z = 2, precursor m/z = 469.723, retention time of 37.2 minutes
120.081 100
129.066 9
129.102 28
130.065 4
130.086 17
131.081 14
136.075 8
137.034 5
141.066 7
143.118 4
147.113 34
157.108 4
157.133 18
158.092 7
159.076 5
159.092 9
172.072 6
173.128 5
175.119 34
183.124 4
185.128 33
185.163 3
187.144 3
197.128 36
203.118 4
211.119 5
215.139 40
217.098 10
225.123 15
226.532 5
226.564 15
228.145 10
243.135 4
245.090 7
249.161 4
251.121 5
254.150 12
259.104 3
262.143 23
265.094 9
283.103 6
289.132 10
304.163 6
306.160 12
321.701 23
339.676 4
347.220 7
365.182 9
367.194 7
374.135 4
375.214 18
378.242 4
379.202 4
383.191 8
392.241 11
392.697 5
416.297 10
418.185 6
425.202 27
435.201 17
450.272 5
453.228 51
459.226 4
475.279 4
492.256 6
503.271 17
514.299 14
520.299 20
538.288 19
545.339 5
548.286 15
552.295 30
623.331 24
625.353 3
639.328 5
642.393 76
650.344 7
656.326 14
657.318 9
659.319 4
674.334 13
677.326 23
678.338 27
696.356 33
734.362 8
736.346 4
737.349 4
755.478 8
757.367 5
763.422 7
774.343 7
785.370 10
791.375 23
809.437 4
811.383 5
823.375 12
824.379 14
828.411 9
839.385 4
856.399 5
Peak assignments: 120.08 is imm. F | 157.11 is y1-H2O | 158.09 is y1-NH3 | 175.12 is y1 | 245.09 is b2-NH3 | 304.16 is y2 | 374.14 is b3-NH3 | 435.20 is y3 | 548.29 is y4 | 659.32 is y5-H2O | 677.33 is y5 | 774.34 is y6-NH3 | 791.38 is y6
Proposed sequence: FNELMER
Confidence: 0.99
Chemical formula: C40H63N11O13S; Intensity explained: 19%; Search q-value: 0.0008; Measured neutral mass: 937.431 Da
Further peaks fit a co-eluting peptide: ALIPEIRK/2 at m/z 470.30, with 147.11 is y1 | 185.13 is b2 | 416.30 is y3 | 545.34 is y4 | 642.39 is y5 | 755.48 is y6

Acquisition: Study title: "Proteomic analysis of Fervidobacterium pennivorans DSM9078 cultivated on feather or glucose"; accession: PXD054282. Species of origin: Fervidobacterium pennivorans DSM 9078. Conditions of this sample: strain: DSM 9078; genome: CP003260. The protein sample was treated with trypsin for digestion. The peptides were measured on Orbitrap Exploris 480.